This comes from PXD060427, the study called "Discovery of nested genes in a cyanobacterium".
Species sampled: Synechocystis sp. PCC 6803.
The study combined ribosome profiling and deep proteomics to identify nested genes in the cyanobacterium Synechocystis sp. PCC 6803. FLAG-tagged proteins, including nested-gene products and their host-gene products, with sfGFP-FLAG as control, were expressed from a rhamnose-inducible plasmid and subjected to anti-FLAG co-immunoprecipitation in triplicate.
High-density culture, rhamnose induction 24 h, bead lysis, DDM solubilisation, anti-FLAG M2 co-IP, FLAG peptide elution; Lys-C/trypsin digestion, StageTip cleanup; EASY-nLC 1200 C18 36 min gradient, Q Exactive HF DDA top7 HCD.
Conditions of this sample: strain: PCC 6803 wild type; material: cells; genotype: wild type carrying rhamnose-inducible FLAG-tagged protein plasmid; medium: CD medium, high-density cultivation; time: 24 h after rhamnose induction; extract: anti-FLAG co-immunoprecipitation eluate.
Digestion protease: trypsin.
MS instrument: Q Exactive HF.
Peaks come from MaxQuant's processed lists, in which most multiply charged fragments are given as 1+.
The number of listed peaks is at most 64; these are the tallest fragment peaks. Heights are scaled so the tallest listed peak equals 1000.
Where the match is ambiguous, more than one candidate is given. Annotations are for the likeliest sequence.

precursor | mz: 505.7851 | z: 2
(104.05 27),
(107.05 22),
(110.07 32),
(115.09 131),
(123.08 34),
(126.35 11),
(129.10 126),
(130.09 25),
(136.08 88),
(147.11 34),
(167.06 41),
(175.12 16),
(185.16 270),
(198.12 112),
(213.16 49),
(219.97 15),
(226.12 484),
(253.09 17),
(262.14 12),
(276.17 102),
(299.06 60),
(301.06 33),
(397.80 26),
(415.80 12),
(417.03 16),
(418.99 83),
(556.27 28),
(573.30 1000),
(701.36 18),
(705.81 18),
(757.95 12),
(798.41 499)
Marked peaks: 175.12 y1 +R; 276.17 y2 +T; 573.30 y5 +PAE; 701.36 y6 +Q; 798.41 y7 +P; 213.16 b2 +VI; 556.27 y5-NH3; 185.16 a2; 198.12 int. PQ-CO; 226.12 int. PQ
Putative peptide: VIPQPAETR
Est. probability: 99%
Elemental formula: C44H75N13O14
Calculated monoisotopic mass: 1009.5556 Da
Intensity explained: 75%
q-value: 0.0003
From protein: Sll1762 protein (sll1762, P73643)
Organism: Synechocystis sp.
Observed mass: 1009.556 Da
Residues whose order the peaks leave open: V1-I2, P5-E7